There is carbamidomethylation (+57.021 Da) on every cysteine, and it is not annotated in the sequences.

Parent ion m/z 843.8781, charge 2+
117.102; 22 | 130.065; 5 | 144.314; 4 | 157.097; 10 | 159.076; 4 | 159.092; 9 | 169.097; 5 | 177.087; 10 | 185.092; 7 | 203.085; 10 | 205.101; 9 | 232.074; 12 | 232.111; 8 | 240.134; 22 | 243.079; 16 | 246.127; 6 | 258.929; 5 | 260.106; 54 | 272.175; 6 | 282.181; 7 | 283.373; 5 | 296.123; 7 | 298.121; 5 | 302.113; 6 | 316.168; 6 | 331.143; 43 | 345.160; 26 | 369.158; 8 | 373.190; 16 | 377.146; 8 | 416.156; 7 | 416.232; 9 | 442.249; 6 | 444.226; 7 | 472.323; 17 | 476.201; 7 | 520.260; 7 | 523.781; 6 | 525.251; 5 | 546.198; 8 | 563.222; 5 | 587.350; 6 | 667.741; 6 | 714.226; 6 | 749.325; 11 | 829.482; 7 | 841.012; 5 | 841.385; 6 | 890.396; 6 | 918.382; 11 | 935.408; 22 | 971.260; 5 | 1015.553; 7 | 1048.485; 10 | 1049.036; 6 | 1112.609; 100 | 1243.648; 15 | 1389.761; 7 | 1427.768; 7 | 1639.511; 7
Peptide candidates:
* VCIFNDWLETTMAS, 60%
* VCLFNDWLETTMAS, 40%
Precursor neutral mass: 1685.742 Da
Fragment annotation for the first candidate: [(159.08, "y2-H2O"), (159.09, "imm(W)"), (177.09, "y2"), (232.11, "a2"), (260.11, "b2"), (373.19, "b3"), (377.15, "internal FND"), (416.16, "internal NDW"), (520.26, "b4"), (563.22, "internal FNDW"), (749.33, "b6"), (918.38, "b7-NH3"), (935.41, "b7"), (1048.49, "b8")]

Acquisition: The biological material was derived from Sparus aurata. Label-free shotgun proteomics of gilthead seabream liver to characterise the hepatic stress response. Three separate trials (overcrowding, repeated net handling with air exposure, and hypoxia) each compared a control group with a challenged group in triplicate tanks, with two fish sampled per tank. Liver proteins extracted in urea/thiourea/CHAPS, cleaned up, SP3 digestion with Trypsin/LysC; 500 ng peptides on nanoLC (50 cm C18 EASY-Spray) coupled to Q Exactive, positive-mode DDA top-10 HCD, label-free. Sample details: material: liver; trial: hypoxia; time: 48 h. Peptides were generated by digestion with trypsin. Data acquired on Q Exactive.